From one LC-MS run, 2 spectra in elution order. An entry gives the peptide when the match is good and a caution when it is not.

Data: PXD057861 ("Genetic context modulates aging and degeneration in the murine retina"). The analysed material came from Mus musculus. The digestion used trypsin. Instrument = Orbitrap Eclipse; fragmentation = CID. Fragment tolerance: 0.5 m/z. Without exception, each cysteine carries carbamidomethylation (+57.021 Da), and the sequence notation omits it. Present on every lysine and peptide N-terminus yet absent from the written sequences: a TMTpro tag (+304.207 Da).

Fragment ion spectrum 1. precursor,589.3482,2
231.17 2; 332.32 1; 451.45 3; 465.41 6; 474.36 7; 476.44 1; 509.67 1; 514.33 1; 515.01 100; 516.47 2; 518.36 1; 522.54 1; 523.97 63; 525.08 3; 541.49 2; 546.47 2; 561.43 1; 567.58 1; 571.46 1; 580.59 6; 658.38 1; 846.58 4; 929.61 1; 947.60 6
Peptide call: QINWTVL (0.80)
Observed mass: 1176.682 Da
Peak identities:
y3: 332.32
b2: 546.47
parent-H2O²⁺: 580.59
b4: 846.58
b5-H2O: 929.61
b5: 947.60

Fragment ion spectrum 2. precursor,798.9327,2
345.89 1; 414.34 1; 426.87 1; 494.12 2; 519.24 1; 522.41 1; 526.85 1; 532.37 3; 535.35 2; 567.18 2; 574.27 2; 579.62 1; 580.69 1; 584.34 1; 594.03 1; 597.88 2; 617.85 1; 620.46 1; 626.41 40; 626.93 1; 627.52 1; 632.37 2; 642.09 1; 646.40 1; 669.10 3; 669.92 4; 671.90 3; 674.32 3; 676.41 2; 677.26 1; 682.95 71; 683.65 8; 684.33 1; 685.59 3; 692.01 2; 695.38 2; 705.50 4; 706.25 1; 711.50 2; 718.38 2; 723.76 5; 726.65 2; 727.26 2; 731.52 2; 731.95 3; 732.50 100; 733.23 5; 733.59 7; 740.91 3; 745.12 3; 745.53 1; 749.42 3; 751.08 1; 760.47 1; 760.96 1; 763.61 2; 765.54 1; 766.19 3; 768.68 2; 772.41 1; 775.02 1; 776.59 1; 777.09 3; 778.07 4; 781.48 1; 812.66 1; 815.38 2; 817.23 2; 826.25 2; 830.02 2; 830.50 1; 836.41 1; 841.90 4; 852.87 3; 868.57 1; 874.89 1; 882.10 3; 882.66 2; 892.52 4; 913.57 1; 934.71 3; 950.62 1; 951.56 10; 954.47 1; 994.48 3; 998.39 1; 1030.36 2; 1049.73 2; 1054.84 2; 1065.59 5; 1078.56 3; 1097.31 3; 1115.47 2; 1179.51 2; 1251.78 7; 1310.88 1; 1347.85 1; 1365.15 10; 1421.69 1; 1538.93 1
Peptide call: LTWFVNEGLVD (0.90)
Elemental formula: C69[13C]7H114N14[15N]2O21
Observed mass: 1595.851 Da
Specificity: one end was not made by the enzyme
Order not fixed by the main ion series: F4-V5, E7-G8, V10-D11
Peak identities:
y5: 532.37
b3: 705.50
y8: 892.52
b5: 951.56
b6: 1065.59
y9: 1078.56
y10: 1179.51
b8: 1251.78
b9: 1365.15